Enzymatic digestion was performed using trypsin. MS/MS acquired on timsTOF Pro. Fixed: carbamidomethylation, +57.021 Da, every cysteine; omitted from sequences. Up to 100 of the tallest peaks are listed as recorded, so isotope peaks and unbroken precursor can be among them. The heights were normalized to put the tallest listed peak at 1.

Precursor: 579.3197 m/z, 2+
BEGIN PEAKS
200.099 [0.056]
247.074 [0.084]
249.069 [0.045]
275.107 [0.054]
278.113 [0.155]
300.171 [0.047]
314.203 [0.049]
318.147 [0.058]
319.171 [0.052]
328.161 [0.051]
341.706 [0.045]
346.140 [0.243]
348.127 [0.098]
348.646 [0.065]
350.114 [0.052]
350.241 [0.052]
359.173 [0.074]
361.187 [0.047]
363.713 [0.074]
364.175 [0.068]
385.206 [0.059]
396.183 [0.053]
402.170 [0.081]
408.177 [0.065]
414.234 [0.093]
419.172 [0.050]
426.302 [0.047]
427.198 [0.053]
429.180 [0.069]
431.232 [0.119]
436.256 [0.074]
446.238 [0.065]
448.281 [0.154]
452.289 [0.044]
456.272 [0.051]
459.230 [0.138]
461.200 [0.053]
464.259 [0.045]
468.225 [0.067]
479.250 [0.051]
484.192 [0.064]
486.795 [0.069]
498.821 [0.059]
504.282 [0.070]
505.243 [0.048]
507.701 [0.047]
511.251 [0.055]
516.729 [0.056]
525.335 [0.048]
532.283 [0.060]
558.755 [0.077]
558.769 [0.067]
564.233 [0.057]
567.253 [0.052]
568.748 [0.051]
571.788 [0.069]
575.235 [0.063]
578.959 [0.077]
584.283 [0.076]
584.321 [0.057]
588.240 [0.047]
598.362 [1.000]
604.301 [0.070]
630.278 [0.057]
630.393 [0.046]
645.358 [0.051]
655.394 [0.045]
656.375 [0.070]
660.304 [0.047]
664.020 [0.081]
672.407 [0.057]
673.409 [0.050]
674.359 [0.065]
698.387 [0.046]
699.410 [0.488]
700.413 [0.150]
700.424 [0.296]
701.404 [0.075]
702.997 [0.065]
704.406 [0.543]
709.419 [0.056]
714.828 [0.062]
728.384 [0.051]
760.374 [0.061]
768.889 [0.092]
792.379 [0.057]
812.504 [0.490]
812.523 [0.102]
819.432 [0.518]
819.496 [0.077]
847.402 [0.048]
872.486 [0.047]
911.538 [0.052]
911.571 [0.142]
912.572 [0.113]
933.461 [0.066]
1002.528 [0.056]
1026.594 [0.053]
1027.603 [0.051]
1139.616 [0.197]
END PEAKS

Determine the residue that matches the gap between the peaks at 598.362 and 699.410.
The observed gap, 101.048, agrees with the residue mass of threonine (T), 101.048.

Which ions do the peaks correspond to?
598.362 y5, 812.504 y7, 699.410 y6, 346.140 b3, 700.413 y6 13C, 911.571 y8, 459.230 b4, 431.232 a4, 912.572 y8 13C, 247.074 b2, 318.147 a3, 1026.594 y9, 1027.603 y9 13C

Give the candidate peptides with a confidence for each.
MDVLTPVLNR - confident